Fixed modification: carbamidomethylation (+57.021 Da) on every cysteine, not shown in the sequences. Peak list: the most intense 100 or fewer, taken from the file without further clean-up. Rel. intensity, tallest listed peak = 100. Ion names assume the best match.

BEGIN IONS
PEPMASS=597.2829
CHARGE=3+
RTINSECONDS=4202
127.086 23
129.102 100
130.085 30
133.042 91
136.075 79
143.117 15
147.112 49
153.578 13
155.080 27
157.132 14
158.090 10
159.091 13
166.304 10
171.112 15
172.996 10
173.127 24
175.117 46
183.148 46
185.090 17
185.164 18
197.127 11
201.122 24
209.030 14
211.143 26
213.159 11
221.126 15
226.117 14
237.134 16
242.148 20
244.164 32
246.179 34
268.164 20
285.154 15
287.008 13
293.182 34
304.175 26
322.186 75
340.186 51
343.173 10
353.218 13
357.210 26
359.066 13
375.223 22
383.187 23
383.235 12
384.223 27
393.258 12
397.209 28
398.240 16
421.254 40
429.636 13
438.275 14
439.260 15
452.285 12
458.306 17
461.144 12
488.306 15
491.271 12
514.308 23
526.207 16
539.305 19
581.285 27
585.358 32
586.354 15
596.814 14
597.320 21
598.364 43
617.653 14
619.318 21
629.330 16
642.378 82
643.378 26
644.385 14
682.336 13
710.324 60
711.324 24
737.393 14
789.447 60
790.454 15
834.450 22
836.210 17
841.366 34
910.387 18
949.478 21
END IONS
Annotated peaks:
ion	m/z
y(1)-H2O	129.102
y(1)-NH3	130.085
immonium C(cam)	133.042
y(1)	147.112
a(2)	157.132
y(2)	246.179
int GPL	268.164
y(5)++	293.182
b(3)-H2O	304.175
b(3)	322.186
int PLE	340.186
y(3)-H2O	357.210
y(3)	375.223
a(4)	393.258
int GPLE	397.209
b(4)	421.254
y(4)	488.306
int HVCE	526.207
b(5)	581.285
y(5)	585.358
y(6)	642.378
y(6) iso1	643.378
y(6) iso2	644.385
a(6)	682.336
b(6)	710.324
b(6) iso1	711.324
y(7)	789.447
y(7) iso1	790.454
b(7)	841.366
y(8)	949.478
Suggested sequence: AIHVCEMCFGPLEVK
Estimated confidence: 99%
Modified residues: only the fixed ones; Elemental formula: C78H124N20O22S3; Calculated monoisotopic mass: 1788.8361 Da; Share of listed intensity explained: 51%; Bonds covered: 12 of 14; Protein's organism: Nitrospira moscoviensis; Order taken from the database: A1-H3

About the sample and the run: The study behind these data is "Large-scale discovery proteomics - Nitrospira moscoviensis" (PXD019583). The biological material was derived from Nitrospira moscoviensis. Sample details: run type: fraction series; strain: M-1; genome: NZ_CP011801.1; material: cells; medium: NOB mineral salts medium with nitrite; setting: membrane bioreactor, steady state; extract: soluble protein fraction, high pH reversed-phase fractionated; fraction: high pH fraction 6. Protein digestion was performed with trypsin. Tandem mass spectra were obtained on Q Exactive.